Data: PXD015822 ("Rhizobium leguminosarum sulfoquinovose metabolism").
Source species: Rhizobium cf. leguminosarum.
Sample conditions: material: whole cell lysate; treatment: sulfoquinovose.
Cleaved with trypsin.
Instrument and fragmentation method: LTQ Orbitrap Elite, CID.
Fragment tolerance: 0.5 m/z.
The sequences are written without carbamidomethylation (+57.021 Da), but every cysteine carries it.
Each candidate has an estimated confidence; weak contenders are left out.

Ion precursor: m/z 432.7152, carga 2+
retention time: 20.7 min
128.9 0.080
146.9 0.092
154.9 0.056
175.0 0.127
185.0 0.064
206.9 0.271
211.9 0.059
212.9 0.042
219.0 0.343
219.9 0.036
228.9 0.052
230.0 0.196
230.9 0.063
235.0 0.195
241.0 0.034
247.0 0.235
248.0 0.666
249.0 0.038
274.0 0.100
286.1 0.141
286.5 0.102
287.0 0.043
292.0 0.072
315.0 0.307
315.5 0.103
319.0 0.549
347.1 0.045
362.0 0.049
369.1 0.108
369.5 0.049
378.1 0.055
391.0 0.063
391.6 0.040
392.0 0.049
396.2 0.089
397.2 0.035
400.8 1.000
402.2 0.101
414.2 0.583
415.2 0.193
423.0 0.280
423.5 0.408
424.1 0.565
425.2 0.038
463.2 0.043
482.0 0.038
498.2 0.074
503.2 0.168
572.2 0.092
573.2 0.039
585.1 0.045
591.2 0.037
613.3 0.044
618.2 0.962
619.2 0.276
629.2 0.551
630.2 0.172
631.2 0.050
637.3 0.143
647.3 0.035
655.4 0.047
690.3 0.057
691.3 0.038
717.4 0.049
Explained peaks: [(175.0, "y1 +R"), (274.0, "y2 +V"), (402.2, "y3 +Q"), (503.2, "y4 +T"), (618.2, "y5 +D"), (717.4, "y6 +V"), (247.0, "b2 +M(+15.99)V"), (362.0, "b3 +D"), (463.2, "b4 +T"), (591.2, "b5 +Q"), (690.3, "b6 +V"), (228.9, "b2-H2O"), (219.0, "a2"), (424.1, "precursor-H2O²⁺"), (619.2, "y5 isotope")]
Peptide call: M(+15.99)VDTQVR, 99%
Elemental formula: C34H61N11O13S
Calculated monoisotopic mass: 863.4171 Da
Explained intensity: 29%
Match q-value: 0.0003
Observed mass: 863.416 Da
Residues the ladder does not order: none